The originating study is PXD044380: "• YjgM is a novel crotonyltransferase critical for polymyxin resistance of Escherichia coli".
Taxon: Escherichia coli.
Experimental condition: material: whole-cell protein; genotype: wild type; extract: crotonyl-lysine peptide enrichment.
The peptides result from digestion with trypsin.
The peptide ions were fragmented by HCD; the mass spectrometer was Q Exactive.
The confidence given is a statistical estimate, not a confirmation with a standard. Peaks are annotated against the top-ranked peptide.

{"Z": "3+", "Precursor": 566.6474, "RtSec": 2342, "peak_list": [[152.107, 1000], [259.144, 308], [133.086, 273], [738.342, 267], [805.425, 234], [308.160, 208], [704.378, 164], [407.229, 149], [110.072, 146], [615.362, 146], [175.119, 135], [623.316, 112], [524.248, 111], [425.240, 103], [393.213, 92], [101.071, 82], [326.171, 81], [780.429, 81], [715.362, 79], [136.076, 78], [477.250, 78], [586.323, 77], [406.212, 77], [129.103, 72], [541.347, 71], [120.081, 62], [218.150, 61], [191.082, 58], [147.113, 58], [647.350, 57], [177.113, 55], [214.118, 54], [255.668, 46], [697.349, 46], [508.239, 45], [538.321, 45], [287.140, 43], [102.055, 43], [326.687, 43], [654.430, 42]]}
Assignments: 147.113 (y1), 218.150 (y2), 406.212 (y4), 477.250 (y5), 647.350 (y7), 704.378 (y8), 805.425 (y9), 326.171 (b2), 425.240 (b3), 538.321 (b4), 326.687 (b5 2+), 780.429 (b6), 129.103 (y1-H2O), 308.160 (b2-H2O), 407.229 (b3-H2O), 102.055 (a1), 101.071 (immonium Q)
Leading candidate: EK[Crotonyl]VINQLTGGLAGMAK
Probability correct: 0.99
Other contenders: none close
Theoretical neutral mass: 1696.9182 Da
Intensity explained: 33%
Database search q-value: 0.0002
Order taken from the database: E1-K2, G10-L11, G13-M14